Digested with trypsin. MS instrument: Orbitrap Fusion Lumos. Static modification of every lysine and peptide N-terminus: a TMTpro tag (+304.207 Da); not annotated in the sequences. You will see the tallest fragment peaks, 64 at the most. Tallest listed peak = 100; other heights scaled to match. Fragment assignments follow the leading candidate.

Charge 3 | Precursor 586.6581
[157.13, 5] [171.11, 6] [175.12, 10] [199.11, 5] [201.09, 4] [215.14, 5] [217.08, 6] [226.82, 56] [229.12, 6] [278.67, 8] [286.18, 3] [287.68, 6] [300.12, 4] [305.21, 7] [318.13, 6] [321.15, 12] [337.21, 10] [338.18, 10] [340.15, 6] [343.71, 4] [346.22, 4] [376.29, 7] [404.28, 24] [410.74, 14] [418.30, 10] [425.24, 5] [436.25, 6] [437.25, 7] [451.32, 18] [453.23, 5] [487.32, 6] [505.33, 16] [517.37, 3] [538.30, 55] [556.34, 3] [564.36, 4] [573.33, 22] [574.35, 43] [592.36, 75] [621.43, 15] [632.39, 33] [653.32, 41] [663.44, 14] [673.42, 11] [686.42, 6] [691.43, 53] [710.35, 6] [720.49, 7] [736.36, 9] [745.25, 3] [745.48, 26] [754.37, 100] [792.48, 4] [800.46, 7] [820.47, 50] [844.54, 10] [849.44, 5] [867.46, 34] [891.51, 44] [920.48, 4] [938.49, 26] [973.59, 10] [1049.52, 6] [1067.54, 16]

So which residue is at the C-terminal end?
Arginine (R)

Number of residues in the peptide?
13 residues in total.

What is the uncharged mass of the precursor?
1756.952 Da [(m/z − 1.00728) × 3].

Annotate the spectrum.
175.12 → y1+
201.09 → int(EA)
215.14 → int(IT)
217.08 → int(TD)
229.12 → int(VE)
286.18 → int(AIT)
300.12 → int(TDT-H2O)
305.21 → cleaved tag
318.13 → int(TDT)
321.15 → y2-NH3+
338.18 → y2+
376.29 → a1+
404.28 → b1+
437.25 → y3+
487.32 → b2-H2O+
505.33 → b2+
538.30 → y4+
564.36 → a3+
574.35 → b3-H2O+
592.36 → b3+
653.32 → y5+
663.44 → a4+
673.42 → b4-H2O+
691.43 → b4+
736.36 → y6-H2O+
754.37 → y6+
792.48 → a5+
820.47 → b5+
849.44 → y7-H2O+
867.46 → y7+
891.51 → b6+
920.48 → y8-H2O+
938.49 → y8+
1049.52 → y9-H2O+
1067.54 → y9+

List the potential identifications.
1. VTSVEAITDTVYR - very strong, 99%

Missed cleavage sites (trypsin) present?
None present.

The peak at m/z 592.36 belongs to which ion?
m/z 592.36 is identified as b3+, representing the first 3 residues (VTS), charge 1+.

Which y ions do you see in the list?
y1, y2, y3, y4, y5, y6, y7, y8 and y9.